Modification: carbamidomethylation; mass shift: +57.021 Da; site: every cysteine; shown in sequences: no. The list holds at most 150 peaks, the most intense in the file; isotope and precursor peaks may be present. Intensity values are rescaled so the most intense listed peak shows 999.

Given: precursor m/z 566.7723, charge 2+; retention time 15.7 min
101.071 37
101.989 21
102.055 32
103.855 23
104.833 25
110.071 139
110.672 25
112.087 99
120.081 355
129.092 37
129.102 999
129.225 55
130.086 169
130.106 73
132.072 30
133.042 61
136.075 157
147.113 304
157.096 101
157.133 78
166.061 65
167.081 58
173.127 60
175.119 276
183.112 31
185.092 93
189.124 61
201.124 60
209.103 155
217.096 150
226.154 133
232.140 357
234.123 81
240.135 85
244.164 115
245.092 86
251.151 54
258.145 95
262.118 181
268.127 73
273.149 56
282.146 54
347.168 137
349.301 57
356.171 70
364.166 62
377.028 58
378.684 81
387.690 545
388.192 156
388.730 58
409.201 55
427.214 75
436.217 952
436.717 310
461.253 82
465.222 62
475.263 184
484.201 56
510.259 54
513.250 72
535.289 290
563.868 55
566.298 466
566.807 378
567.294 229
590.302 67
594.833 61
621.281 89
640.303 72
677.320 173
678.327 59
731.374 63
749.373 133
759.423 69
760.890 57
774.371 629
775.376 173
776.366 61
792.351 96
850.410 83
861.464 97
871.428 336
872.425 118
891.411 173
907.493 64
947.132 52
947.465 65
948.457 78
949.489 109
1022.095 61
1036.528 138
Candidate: FNPPSDKDGR, 99%
Modified residues: none | Formula: C48H73N15O17 | Explained intensity: 44% | Order not shown by the fragments: F1-N2, S5-D6
Assignments: 112.087 is imm(R-NH3), 120.081 is imm(F), 157.096 is PS-CO internal, 167.081 is PS-H2O internal, 175.119 is y1+, 185.092 is PS internal, 232.140 is y2+, 234.123 is a2+, 245.092 is b2-NH3+, 262.118 is b2+, 282.146 is PPS internal, 347.168 is y3+, 378.684 is y7-H2O++, 387.690 is y7++, 388.192 is y7++ M+1, 427.214 is y8-H2O++, 436.217 is y8++, 436.717 is y8++ M+1, 475.263 is y4+, 677.320 is y6+, 678.327 is y6+ M+1, 774.371 is y7+, 775.376 is y7+ M+1, 871.428 is y8+, 872.425 is y8+ M+1

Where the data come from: Conditions of this sample: run type: standard. Peptide fragmentation: HCD. Origin: chemical peptide synthesis.